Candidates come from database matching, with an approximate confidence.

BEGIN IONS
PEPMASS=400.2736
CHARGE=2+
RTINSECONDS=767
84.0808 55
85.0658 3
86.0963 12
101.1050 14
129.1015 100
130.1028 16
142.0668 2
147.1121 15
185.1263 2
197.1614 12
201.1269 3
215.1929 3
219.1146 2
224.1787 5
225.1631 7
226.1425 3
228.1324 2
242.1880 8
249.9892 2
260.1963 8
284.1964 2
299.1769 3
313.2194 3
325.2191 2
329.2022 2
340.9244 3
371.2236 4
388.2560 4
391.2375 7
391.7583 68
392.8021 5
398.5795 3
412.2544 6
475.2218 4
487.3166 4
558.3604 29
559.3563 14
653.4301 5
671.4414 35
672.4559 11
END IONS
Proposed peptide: KLAVQLK
Confidence in the match: 90%
Calculated monoisotopic mass: 798.5327 Da
Backbone bonds with an ion: 6 of 6
Ions assigned: 84.0808 = immonium K-NH3; 86.0963 = immonium L/I; 129.1015 = y(1)-H2O; 147.1121 = y(1); 185.1263 = int(LA); 224.1787 = b(2)-H2O; 225.1631 = b(2)-NH3; 228.1324 = int(VQ); 242.1880 = b(2); 260.1963 = y(2); 284.1964 = int(LAV); 313.2194 = b(3); 371.2236 = y(3)-NH3; 388.2560 = y(3); 391.7583 = p-NH3++; 412.2544 = int(LAVQ); 487.3166 = y(4); 558.3604 = y(5); 653.4301 = b(6); 671.4414 = y(6)

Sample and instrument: The enzyme used for digestion was trypsin. Method used for fragmentation: CID.